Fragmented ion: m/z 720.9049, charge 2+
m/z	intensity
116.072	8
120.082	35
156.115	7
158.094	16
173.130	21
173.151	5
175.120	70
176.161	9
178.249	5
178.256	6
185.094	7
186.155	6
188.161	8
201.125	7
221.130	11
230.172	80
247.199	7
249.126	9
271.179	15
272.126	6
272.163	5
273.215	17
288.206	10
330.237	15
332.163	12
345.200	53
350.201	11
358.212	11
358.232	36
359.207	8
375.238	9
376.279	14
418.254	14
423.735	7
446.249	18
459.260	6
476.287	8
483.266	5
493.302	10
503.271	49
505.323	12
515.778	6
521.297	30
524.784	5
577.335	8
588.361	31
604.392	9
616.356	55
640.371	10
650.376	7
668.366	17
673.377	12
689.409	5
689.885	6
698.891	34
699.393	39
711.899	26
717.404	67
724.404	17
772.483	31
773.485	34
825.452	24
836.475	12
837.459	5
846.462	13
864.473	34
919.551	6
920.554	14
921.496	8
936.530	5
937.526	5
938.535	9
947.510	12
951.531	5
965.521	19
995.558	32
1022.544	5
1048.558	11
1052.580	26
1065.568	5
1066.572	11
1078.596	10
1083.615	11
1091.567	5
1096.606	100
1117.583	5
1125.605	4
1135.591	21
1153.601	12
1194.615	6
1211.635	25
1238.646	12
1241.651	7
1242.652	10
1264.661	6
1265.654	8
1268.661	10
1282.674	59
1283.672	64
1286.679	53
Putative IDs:
1. (+229.16)-DTGITFTTSIR (99%)
PTMs: a TMT 6/10/11-plex tag on the N-terminus
Calculated monoisotopic mass: 1439.7823 Da
Mass error: +9.0 ppm
Share of listed intensity explained: 57%
Bonds covered: 10 of 10
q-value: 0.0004
From protein: UspA domain protein (Dhaf_4616, B8FXL6)
Position in protein: 77-87
Species: Desulfitobacterium hafniense
Measured neutral mass: 1439.795 Da
Order taken from the database: none
Fragment matches: 1096.606 = y(10), 230.172 = tag ion, 175.120 = y(1), 717.404 = b(5), 616.356 = b(4), 345.200 = b(1), 503.271 = b(3), 699.393 = b(5)-H2O, 120.082 = Imm-F, 864.473 = b(6), 995.558 = y(9), 588.361 = a(4), 711.899 = prec-H2O^2, 825.452 = y(7), 1135.591 = b(9)-H2O, 173.130 = int(SI-CO), 965.521 = b(7), 446.249 = b(2), 724.404 = y(6), 158.094 = y(1)-NH3, 271.179 = y(2)-NH3, 418.254 = a(2), 846.462 = b(6)-H2O, 836.475 = a(6), 947.510 = b(7)-H2O, 1153.601 = b(9), 1048.558 = b(8)-H2O, 1066.572 = b(8), 221.130 = int(TF-CO), 358.212 = y(3)-NH3, 288.206 = y(2), 1078.596 = y(10)-H2O, 375.238 = y(3), 249.126 = int(TF), 938.535 = y(8), 577.335 = y(5), 476.287 = y(4), 201.125 = int(SI), 459.260 = y(4)-NH3, 689.409 = a(5), 937.526 = a(7), 272.163 = int(TGI), 1125.605 = a(9)
Probable co-eluting peptide: (+229.16)-QYFPAVEK(+229.16) (2+, m/z 720.42): 376.279 = y(1), 505.323 = y(2), 521.297 = b(2), 604.392 = y(3), 668.366 = b(3), 772.483 = y(5), 919.551 = y(6)

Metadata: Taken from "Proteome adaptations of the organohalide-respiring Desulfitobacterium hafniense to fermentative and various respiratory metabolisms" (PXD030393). The analysed material came from Desulfitobacterium hafniense DCB-2. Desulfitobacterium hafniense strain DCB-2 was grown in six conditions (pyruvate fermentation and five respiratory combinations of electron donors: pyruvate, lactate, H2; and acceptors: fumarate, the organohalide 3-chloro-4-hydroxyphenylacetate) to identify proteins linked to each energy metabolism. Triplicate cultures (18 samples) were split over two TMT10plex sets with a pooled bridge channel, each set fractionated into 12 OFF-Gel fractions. Sample conditions: strain: DCB-2; material: cells; extract: OFF-Gel peptide fraction; fraction: 04. Protease for the digest: trypsin. Spectra were acquired by HCD fragmentation; the instrument was Orbitrap Fusion Lumos.